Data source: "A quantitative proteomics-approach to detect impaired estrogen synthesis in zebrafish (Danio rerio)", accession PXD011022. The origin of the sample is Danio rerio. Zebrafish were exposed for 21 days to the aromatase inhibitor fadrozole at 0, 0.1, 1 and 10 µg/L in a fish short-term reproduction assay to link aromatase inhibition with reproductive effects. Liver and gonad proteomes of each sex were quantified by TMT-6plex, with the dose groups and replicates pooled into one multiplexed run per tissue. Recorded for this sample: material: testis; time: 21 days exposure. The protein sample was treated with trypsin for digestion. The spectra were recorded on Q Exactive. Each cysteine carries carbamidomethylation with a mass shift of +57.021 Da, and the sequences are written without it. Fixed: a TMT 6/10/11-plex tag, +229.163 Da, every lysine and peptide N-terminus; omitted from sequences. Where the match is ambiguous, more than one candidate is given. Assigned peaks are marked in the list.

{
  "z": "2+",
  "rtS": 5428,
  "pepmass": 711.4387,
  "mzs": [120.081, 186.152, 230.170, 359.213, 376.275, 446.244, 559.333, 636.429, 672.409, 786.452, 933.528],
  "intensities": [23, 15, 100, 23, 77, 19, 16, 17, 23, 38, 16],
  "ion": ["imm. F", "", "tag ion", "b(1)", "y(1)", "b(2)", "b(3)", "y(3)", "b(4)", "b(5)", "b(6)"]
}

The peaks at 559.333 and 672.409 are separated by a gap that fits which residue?
The spacing of 113.076 matches leucine or isoleucine (L/I), whose residue mass is 113.084.

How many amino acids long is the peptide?
Number of residues: 8.

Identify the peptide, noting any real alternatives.
ESLLNFIK
P(correct): 99%
Also possible: none found

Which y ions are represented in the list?
y1 and y3.

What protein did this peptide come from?
Protein disulfide-isomerase (p4hb, A0A0R4IPV5), residues 221 to 228.

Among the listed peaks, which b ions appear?
b1, b2, b3, b4, b5 and b6.

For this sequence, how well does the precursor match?
With a calculated m/z of 711.4420, the error comes to -4.7 ppm.